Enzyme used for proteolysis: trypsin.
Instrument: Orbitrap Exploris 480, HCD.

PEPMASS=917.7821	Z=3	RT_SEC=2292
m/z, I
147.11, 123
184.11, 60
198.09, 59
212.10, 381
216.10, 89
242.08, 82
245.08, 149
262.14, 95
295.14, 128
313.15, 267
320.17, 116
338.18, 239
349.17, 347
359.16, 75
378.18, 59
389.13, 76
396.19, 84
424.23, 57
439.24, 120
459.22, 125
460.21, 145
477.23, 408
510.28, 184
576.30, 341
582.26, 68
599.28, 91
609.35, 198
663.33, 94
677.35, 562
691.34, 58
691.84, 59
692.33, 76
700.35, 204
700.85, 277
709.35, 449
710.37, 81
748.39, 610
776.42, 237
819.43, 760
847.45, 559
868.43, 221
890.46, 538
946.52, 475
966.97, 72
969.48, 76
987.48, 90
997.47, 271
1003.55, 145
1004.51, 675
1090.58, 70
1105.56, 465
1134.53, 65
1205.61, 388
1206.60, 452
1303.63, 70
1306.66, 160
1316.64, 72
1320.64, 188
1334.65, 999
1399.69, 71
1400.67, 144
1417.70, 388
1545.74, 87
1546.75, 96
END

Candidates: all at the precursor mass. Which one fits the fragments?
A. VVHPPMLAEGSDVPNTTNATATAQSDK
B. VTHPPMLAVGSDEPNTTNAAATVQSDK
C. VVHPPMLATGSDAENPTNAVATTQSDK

B, i.e. VTHPPMLAVGSDEPNTTNAAATVQSDK. The b and y ions that match come to 4 for A, 28 for B and 9 for C.

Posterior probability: 0.99
Annotated peaks: {"147.11": "y1", "184.11": "int. PN-CO", "198.09": "int. NT-H2O", "212.10": "int. PN", "216.10": "int. NT", "245.08": "int. DE", "262.14": "y2", "295.14": "int. PNT-H2O", "313.15": "int. PNT", "320.17": "b3-H2O", "338.18": "b3", "349.17": "y3", "359.16": "int. VGSD", "389.13": "int. GSDE", "424.23": "b8++", "439.24": "int. PPML", "459.22": "y4-H2O", "460.21": "y4-NH3", "477.23": "y4", "510.28": "int. PPMLA", "576.30": "y5", "599.28": "int. PNTTNA", "609.35": "int. PPMLAV", "663.33": "b6", "677.35": "y6", "700.35": "y14-H2O++", "700.85": "y14-NH3++", "709.35": "y14++", "748.39": "y7", "776.42": "b7", "819.43": "y8", "847.45": "b8", "890.46": "y9", "946.52": "b9", "966.97": "b19++", "987.48": "y10-NH3", "1003.55": "b10", "1004.51": "y10", "1090.58": "b11", "1105.56": "y11", "1205.61": "b12", "1206.60": "y12", "1303.63": "y13-NH3", "1306.66": "a13", "1316.64": "b13-H2O", "1320.64": "y13", "1334.65": "b13", "1399.69": "y14-H2O", "1400.67": "y14-NH3", "1417.70": "y14", "1545.74": "b15", "1546.75": "y15"}